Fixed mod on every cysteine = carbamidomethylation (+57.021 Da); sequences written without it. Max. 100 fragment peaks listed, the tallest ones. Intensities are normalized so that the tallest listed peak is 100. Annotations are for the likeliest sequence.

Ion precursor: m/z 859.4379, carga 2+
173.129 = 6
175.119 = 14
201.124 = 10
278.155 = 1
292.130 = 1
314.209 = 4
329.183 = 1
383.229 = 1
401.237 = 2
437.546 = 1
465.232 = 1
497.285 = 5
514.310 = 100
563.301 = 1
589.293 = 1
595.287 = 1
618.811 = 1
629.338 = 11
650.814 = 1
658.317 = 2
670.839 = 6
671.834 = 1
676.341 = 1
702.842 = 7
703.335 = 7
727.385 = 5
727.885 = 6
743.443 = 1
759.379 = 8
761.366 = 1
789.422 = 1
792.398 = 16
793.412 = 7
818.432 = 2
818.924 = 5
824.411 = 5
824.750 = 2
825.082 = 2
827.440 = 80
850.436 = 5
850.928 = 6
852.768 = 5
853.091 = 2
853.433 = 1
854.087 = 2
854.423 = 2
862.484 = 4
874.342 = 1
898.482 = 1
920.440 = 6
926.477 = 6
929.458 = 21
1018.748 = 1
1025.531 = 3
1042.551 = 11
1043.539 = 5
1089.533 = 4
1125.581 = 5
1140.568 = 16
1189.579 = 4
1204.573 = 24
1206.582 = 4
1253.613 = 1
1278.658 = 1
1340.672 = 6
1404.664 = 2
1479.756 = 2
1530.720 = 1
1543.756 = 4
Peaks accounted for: 175.12 (y_1 +R); 514.31 (y_4 +PNK); 629.34 (y_5 +D); 792.40 (y_6 +Y); 929.46 (y_7 +H); 465.23 (y_7^2+); 1042.55 (y_8 +L); 1189.58 (y_9 +M[Oxidation]); 595.29 (y_9^2+); 1404.66 (y_11 +SQ); 702.84 (y_11^2+); 759.38 (y_12^2+ +L); 201.12 (b_2 +SL); 314.21 (b_3 +L); 401.24 (b_4 +S); 676.34 (b_6 +QM[Oxidation]); 789.42 (b_7 +L); 926.48 (b_8 +H); 1089.53 (b_9 +Y); 1204.57 (b_10 +D); 1543.76 (b_13 +PNK); 497.29 (y_4-NH3); 1025.53 (y_8-NH3); 1125.58 (y_9-CH4SO); 650.81 (y_10-NH3^2+); 1340.67 (y_11-CH4SO); 670.84 (y_11-CH4SO^2+); 727.39 (y_12-CH4SO^2+); 383.23 (b_4-H2O); 658.32 (b_6-H2O); 862.48 (b_8-CH4SO); 1140.57 (b_10-CH4SO); 1479.76 (b_13-CH4SO); 173.13 (a_2); 898.48 (a_8); 827.44 (precursor-CH4SO^2+); 850.44 (precursor-H2O^2+); 850.93 (precursor-NH3^2+); 329.18 (internal LSQ); 727.89 (y_12-CH4SO^2+ M+1)
Ranking:
  SLLSQM[Oxidation]LHYDPNKR, probability 0.99
Formula: C74H120N22O23S; Matched intensity: 85%; Bonds covered: 10 of 13; Protein match: Cyclin-dependent kinase 2 (CDK2, P24941); Protein positions: 261-274

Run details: Source organism: Homo sapiens. Virotrap traps protein complexes inside HIV-1 GAG-based virus-like particles released from HEK293T cells, avoiding cell lysis. Particles were purified and analysed by LC-MS/MS for several GAG-bait fusions (A20 with and without TNF, FADD, MYD88, NEMO, RNF41, TANK) against 19 unrelated control experiments. Small-molecule targets were also trapped using a GAG-eDHFR bait with methotrexate-linked simvastatin, tamoxifen or reversine versus DMSO. Sample details: strain: HEK293T; material: virus-like particles. Enzymatic digestion was performed using trypsin. The method of fragmentation was HCD.